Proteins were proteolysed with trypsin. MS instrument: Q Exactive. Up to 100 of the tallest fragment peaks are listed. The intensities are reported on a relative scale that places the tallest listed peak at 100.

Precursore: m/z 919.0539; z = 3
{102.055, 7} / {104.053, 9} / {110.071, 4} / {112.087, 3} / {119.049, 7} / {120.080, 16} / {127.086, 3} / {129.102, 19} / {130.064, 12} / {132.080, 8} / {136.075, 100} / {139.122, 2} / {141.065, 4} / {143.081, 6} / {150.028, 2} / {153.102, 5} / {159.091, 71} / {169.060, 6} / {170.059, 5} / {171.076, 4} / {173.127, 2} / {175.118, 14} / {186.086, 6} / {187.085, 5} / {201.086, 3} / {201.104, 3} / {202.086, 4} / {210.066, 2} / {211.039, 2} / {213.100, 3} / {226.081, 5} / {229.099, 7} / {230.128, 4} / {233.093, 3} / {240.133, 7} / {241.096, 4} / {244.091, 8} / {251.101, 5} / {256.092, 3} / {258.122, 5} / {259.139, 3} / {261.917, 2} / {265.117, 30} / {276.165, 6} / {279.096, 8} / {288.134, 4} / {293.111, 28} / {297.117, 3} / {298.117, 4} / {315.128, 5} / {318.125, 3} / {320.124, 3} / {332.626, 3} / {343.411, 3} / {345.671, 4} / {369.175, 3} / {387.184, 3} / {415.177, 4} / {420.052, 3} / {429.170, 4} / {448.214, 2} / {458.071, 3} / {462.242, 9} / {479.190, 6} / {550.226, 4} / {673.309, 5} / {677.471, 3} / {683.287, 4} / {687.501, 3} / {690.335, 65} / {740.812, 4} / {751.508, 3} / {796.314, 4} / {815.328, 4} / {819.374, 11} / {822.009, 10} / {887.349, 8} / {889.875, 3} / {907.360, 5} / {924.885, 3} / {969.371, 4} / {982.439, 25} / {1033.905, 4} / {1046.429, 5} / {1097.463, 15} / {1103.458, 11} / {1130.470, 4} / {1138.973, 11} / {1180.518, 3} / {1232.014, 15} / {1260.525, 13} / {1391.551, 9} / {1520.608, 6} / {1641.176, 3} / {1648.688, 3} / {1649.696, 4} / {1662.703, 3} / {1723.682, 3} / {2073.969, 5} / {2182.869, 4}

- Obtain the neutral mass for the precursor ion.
  Using (m/z − 1.00728) × 3, the mass is 2754.140 Da.

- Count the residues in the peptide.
  Number of residues: 21.

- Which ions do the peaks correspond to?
  175.118 [y1 +R], 276.165 [y2 +T], 462.242 [y3 +W], 690.335 [y5 +PM], 345.671 [y5^2+], 819.374 [y6 +E], 982.439 [y7 +Y], 1097.463 [y8 +D], 1260.525 [y9 +Y], 1520.608 [y11 +EM], 1648.688 [y12 +K], 924.885 [y14^2+ +AE], 1046.429 [y16^2+ +EN], 1103.458 [y17^2+ +N], 1138.973 [y18^2+ +A], 1232.014 [y19^2+ +W], 293.111 [b2 +YE], 479.190 [b3 +W], 550.226 [b4 +A], 907.360 [b7 +NEN], 887.349 [b14^2+], 259.139 [y2-NH3], 673.309 [y5-NH3], 1130.470 [y18-NH3^2+], 265.117 [a2], 186.086 [AN internal], 201.086 [AE internal], 201.104 [PM-CO internal], 226.081 [NE-H2O internal], 229.099 [PM internal], 230.128 [WA-CO internal], 244.091 [NE internal], 251.101 [YD-CO internal], 258.122 [WA internal], 279.096 [YD internal], 288.134 [WT internal], 297.117 [ANE-H2O internal], 315.128 [ANE internal], 318.125 [MW internal], 369.175 [EKE-H2O internal], 387.184 [EKE internal], 415.177 [PMW internal], 429.170 [ANEN internal], 102.055 [E immonium], 104.053 [M immonium], 112.087 [R-NH3 immonium], 136.075 [Y immonium], 159.091 [W immonium], 1649.696 [y12 iso1]

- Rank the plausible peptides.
  YEWANENAEKEMYDYEPMWTR
Match probability: 0.99

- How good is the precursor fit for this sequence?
  Compared with the calculated m/z (919.0528), the error amounts to +1.2 ppm.

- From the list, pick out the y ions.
  y1, y2, y3, y5, y6, y7, y8, y9, y11, y12, y14, y16, y17, y18 and y19.

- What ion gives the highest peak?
  The peak at m/z 136.075 is the ion Y immonium, which here means the immonium ion of tyrosine.